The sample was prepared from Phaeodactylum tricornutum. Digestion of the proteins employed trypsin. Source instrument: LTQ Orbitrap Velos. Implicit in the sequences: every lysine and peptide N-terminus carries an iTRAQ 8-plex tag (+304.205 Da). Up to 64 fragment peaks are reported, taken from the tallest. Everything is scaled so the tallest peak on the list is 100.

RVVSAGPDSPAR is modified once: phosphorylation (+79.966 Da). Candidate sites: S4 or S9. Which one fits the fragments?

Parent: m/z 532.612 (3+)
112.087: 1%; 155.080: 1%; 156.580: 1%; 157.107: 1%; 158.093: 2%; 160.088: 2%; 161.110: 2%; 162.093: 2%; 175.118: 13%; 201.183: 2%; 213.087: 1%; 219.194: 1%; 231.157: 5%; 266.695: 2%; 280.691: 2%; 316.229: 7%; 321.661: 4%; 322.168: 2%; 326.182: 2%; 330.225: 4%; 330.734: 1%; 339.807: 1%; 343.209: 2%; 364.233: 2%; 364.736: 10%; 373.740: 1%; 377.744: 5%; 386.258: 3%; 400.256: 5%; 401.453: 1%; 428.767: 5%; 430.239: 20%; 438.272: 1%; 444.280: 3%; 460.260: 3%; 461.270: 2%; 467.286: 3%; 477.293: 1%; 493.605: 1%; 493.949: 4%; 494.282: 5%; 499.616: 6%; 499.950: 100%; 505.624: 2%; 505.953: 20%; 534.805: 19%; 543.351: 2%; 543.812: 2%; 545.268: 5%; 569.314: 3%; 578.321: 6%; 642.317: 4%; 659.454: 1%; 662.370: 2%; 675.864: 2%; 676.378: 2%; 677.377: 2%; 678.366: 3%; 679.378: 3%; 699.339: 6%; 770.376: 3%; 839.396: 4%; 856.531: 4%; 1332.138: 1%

The modification must be on S4, not on S9, to fit y4 at 430.239, y5 at 545.268 and y7 at 699.339. The modification resides on S4; written in full, RVVS[+79.9663]AGPDSPAR.

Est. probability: 99%
Peaks accounted for:
Imm-R-NH3: 112.087
GP internal: 155.080
y1-H2O: 157.107
y1-NH3: 158.093
y1: 175.118
PD internal: 213.087
b1++: 231.157
b2++: 280.691
y6++: 321.661
y3-NH3: 326.182
b3++: 330.225
y3: 343.209
b4-H3PO4++: 364.736
b5-H3PO4++: 400.256
b6-H3PO4++: 428.767
y4: 430.239
b7-H3PO4++: 477.293
prec-H3PO4+++: 499.950
b8-H3PO4++: 534.805
b2-NH3: 543.351
y5: 545.268
b9-H3PO4++: 578.321
y6: 642.317
b3: 659.454
b11-H3PO4++: 662.370
y7: 699.339
y8: 770.376
y9-H3PO4: 839.396
b6-H3PO4: 856.531